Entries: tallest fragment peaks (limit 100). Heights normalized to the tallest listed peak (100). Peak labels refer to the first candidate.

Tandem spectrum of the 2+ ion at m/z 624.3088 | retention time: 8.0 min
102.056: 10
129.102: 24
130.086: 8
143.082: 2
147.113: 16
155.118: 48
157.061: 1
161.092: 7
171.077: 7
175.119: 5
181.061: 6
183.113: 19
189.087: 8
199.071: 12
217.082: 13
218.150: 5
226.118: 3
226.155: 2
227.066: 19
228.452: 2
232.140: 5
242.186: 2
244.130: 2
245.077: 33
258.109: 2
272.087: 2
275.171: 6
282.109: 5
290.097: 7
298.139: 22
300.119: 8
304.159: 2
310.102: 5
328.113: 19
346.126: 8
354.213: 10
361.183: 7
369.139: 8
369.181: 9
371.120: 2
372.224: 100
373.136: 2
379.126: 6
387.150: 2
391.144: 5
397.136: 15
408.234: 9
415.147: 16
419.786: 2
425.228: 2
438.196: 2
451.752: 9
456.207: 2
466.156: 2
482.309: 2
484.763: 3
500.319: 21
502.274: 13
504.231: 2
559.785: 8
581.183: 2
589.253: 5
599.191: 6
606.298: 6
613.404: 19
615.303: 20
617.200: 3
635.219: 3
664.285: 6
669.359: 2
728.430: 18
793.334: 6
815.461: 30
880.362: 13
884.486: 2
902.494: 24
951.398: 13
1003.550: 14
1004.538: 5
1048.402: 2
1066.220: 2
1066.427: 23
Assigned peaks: 147.113 is y1 +K, 218.150 is y2 +A, 275.171 is y3 +G, 372.224 is y4 +P, 500.319 is y5 +K, 613.404 is y6 +I, 728.430 is y7 +D, 815.461 is y8 +S, 408.234 is y8^2+, 902.494 is y9 +S, 451.752 is y9^2+, 1003.550 is y10 +T, 502.274 is y10^2+, 559.785 is y11^2+ +D, 245.077 is b2 +ED, 346.126 is b3 +T, 635.219 is b6 +SSD, 129.102 is y1-H2O, 130.086 is y1-NH3, 354.213 is y4-H2O, 884.486 is y9-H2O, 227.066 is b2-H2O, 328.113 is b3-H2O, 415.147 is b4-H2O, 617.200 is b6-H2O, 102.056 is a1, 217.082 is a2, 615.303 is parent-H2O^2+, 161.092 is TS-CO internal, 171.077 is TS-H2O internal, 189.087 is TS internal, 226.118 is PGA internal, 226.155 is KP internal, 242.186 is IK internal, 272.087 is SSD-H2O internal, 290.097 is SSD internal, 391.144 is DTSS internal
Putative peptide: EDTSSDIKPGAK (firm)
Modified residues: none | Elemental formula: C51H86N14O22 | Calculated monoisotopic mass: 1246.6041 Da | Bonds covered: 11 of 11 | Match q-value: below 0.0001 | Source protein: GAF domain-containing protein (MXAN_3134, Q1D7N6) | Position in protein: 80-91 | Organism: Myxococcus xanthus | Measured neutral mass: 1246.603 Da | Residues whose order the peaks leave open: none

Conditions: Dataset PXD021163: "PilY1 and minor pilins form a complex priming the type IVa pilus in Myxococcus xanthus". The origin of the sample is Myxococcus xanthus DK 1622. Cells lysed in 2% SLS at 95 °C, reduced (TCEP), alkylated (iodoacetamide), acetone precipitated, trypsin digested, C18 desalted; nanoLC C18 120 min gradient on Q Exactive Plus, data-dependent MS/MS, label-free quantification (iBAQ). Sample conditions: strain: DK1622 derivative. The protein sample was treated with trypsin for digestion.